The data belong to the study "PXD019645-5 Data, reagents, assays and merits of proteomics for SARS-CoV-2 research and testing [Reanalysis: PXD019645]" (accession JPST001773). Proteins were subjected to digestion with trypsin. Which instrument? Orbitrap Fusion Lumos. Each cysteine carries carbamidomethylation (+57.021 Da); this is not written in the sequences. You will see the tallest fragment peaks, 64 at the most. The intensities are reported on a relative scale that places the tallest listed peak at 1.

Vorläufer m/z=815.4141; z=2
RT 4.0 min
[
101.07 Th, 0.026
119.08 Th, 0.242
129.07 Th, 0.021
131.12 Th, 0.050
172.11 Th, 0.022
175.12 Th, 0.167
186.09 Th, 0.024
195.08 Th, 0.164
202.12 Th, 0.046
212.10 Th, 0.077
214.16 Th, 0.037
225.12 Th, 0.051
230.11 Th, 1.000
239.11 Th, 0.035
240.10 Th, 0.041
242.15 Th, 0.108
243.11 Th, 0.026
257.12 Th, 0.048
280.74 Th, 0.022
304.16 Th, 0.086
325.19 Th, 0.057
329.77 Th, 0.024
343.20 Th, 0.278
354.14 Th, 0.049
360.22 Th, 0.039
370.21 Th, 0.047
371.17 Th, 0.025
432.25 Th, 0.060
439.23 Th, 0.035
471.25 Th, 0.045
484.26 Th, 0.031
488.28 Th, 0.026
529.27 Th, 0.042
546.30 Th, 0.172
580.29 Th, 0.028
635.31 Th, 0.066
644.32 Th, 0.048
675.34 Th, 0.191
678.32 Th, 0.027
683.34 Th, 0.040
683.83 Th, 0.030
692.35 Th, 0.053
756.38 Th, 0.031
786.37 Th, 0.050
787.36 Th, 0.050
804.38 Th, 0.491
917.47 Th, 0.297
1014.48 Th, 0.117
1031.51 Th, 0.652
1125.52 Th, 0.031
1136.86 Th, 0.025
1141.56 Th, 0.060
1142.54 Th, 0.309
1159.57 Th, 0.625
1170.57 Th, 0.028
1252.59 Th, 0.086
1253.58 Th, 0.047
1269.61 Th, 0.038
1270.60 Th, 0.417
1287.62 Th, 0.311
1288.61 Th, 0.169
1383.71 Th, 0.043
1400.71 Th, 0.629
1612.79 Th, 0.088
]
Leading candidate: TQLQQNIEENKER (confidence 0.99)
PTMs: none
Chemical formula: C66H112N22O26
Calculated monoisotopic mass: 1628.8118 Da
Mass error: +1.1 ppm
Share of listed intensity explained: 81%
Cleavages seen: 11 of 12
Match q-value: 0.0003
Residues the ladder does not order: T1-Q2
Fragment assignments:
101.07: Imm-Q
175.12: y1
202.12: a2
212.10: b2-H2O
214.16: internal QL-CO
230.11: b2
242.15: internal QL
243.11: internal QN
257.12: internal QQ
304.16: y2
325.19: b3-H2O
343.20: b3
370.21: internal QLQ
371.17: internal QQN
432.25: y3
529.27: y4-NH3
546.30: y4
580.29: y9(2+)
635.31: y10-H2O(2+)
644.32: y10(2+)
675.34: y5
692.35: y11-NH3(2+)
756.38: y12-NH3(2+)
786.37: y6-H2O
787.36: y6-NH3
804.38: y6
917.47: y7
1014.48: y8-NH3
1031.51: y8
1141.56: y9-H2O
1142.54: y9-NH3
1159.57: y9
1269.61: y10-H2O
1270.60: y10-NH3
1287.62: y10
1400.71: y11